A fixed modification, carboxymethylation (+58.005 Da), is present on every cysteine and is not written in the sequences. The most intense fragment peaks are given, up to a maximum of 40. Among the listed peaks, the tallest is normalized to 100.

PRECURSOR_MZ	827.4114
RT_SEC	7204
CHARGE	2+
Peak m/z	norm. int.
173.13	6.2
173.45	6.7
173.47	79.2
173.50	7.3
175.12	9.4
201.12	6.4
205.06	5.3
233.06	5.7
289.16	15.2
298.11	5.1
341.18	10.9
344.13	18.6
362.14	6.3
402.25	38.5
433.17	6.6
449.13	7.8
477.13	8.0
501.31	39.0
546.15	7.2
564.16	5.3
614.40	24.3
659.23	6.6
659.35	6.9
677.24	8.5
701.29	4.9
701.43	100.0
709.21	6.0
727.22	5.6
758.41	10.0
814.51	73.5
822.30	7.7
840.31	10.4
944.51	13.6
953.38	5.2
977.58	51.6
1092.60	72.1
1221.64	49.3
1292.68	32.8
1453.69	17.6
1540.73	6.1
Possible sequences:
* LSCAEDYLSLVLNR, confident
PTMs: only the fixed ones | Mass error: +0.2 ppm | Explained intensity: 79% | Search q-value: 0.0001 | Measured neutral mass: 1652.808 Da
Marked peaks:
175.12 → y1
289.16 → y2
402.25 → y3
501.31 → y4
614.40 → y5
701.43 → y6
814.51 → y7
977.58 → y8
1092.60 → y9
1221.64 → y10
1292.68 → y11
1453.69 → y12
1540.73 → y13
201.12 → b2
362.14 → b3
433.17 → b4
677.24 → b6
840.31 → b7
953.38 → b8
344.13 → b3-H2O
659.23 → b6-H2O
822.30 → b7-H2O
173.13 → a2
205.06 → int. CA-CO
233.06 → int. CA
449.13 → int. SCAE
477.13 → int. CAED

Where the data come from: Source organism: Sus scrofa. The digestion used trypsin. Spectrometer: Orbitrap Fusion.